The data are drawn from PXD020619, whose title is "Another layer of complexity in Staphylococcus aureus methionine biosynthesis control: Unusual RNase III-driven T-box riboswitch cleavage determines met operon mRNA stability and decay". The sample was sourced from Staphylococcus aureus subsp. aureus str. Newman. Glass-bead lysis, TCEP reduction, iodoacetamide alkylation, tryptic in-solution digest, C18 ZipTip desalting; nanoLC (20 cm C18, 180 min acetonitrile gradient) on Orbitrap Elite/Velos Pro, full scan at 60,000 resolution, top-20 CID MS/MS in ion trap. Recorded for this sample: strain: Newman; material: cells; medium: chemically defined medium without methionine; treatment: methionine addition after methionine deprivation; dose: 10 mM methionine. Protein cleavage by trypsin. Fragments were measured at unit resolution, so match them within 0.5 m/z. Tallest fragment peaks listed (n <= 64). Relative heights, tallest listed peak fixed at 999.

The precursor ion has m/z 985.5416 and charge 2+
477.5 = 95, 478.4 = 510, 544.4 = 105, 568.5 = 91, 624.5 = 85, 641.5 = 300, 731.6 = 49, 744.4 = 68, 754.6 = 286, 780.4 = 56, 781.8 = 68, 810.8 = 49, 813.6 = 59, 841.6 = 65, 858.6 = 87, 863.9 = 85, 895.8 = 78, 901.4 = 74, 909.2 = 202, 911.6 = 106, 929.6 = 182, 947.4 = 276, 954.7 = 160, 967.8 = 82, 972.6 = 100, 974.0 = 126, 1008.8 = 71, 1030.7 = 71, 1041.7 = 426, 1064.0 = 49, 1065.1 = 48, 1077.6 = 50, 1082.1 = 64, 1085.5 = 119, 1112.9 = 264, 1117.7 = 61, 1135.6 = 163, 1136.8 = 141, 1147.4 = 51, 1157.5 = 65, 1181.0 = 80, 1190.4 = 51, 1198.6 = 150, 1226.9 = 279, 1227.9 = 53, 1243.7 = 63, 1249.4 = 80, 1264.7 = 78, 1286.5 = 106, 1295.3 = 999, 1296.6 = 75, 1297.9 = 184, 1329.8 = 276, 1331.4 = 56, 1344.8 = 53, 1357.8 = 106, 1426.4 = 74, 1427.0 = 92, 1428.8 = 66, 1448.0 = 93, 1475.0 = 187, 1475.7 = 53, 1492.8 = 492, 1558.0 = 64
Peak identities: y4 = 478.4 | b5 = 544.4 | y5-NH3 = 624.5 | y5 = 641.5 | b7 = 744.4 | y6 = 754.6 | b8-NH3 = 841.6 | b8 = 858.6 | b9-H2O = 911.6 | b9 = 929.6 | y8 = 954.7 | y9 = 1041.7 | b11-H2O = 1085.5 | y10 = 1112.9 | b12-H2O = 1198.6 | y11 = 1226.9 | y11 isotope = 1227.9 | y12 = 1297.9 | b13 = 1329.8 | y13 = 1427.0 | b14 = 1492.8 | y14 = 1558.0
What it could be:
1) ILDAMEANASSILYPILK[Label:13C(6)15N(2)] | 0.99
PTMs: a heavy SILAC label on K18
Matched intensity: 49%
Backbone bonds with an ion: 10 of 17
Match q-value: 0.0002
Protein's organism: Staphylococcus aureus
Order not fixed by the main ion series: I1-A4, S11-I12, P15-K18